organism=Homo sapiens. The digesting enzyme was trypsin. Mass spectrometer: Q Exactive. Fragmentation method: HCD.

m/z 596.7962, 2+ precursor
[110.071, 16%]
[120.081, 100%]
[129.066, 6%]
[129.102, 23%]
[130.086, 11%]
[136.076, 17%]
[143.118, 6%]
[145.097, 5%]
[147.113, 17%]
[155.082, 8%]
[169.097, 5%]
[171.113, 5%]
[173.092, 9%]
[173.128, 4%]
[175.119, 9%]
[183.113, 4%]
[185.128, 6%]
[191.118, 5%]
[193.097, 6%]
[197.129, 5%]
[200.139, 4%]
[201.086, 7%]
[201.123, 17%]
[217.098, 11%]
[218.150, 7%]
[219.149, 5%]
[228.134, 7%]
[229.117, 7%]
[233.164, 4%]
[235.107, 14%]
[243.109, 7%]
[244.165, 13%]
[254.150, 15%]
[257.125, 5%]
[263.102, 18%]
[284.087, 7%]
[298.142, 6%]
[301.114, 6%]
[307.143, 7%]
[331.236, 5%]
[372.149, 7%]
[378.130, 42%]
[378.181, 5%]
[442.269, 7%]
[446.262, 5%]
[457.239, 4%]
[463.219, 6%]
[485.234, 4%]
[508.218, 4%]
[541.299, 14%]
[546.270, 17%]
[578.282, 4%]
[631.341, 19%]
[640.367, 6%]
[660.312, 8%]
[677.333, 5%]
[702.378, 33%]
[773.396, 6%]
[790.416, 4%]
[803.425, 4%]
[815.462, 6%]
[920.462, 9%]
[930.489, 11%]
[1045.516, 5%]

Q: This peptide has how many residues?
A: The peptide has 11 residues.

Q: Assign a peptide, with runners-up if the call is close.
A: FDDIAGQDLAK
Probability: 99%

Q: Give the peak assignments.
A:
120.081,Imm-F
378.130,b3
702.378,y7
129.102,y1-H2O
631.341,y6
263.102,b2
201.123,y2-NH3
147.113,y1
235.107,a2
930.489,y9
130.086,y1-NH3
372.149,int. AGQD
218.150,y2
229.117,int. DI
301.114,int. GQD
185.128,int. IA
129.066,int. AG
815.462,y8
331.236,y3
1045.516,y10
446.262,y4
257.125,int. AGQ
457.239,y9-NH3(2+)
200.139,y2-H2O

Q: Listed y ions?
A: y1, y2, y3, y4, y6, y7, y8, y9 and y10.

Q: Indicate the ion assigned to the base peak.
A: What appears at m/z 120.081 is Imm-F, namely the immonium ion of phenylalanine.